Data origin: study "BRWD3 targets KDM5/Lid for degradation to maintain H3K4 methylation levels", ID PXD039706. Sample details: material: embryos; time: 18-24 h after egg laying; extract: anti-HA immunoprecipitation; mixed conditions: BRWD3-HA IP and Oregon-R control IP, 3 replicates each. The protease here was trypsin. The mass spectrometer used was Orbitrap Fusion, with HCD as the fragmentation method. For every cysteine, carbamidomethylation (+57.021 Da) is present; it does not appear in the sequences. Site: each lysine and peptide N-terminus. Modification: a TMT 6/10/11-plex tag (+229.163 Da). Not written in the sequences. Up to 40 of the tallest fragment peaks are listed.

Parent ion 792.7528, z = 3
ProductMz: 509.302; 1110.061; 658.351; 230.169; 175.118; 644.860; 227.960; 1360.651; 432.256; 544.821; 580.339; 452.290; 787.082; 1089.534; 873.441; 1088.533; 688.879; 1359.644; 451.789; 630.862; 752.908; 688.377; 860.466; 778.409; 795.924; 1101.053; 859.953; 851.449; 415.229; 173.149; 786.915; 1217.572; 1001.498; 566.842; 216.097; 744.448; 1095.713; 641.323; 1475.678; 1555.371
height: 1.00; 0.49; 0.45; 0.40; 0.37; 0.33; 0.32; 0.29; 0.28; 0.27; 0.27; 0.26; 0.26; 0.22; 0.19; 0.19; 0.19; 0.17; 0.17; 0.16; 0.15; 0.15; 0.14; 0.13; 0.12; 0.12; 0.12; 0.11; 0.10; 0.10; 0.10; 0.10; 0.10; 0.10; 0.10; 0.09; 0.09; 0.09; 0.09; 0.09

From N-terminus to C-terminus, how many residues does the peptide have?
18 residues in total.

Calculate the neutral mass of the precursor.
Mass (neutral) 2375.237 Da, computed as (m/z − 1.00728) × 3.

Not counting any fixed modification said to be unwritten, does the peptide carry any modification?
No, there is none to report.

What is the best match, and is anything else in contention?
SLKDDAAESQSQPETGVR, probability 0.99

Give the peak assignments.
y(1) 175.118, internal SQ 216.097, whole tag 230.169, y(4)-NH3 415.229, y(4) 432.256, b(4)++ 451.789, b(5)++ 509.302, b(6)++ 544.821, b(7)++ 580.339, y(6)-NH3 641.323, b(8)++ 644.860, y(6) 658.351, b(9)++ 688.377, b(9)++ iso1 688.879, b(11)-H2O++ 786.915, p-NH3+++ 787.082, b(11)++ 795.924, b(12)++ 859.953, y(8) 873.441, y(9) 1001.498, y(10) 1088.533, y(10) iso1 1089.534, y(11) 1217.572, y(13) 1359.644

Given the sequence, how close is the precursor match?
Calc. m/z 792.7518, error +1.3 ppm.

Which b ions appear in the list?
b4, b5, b6, b7, b8, b9, b11 and b12.

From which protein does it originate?
FI03862p (CG4806-RA, B5RJM2), residues 11 to 28 (not unique: other genes encoding it, 1).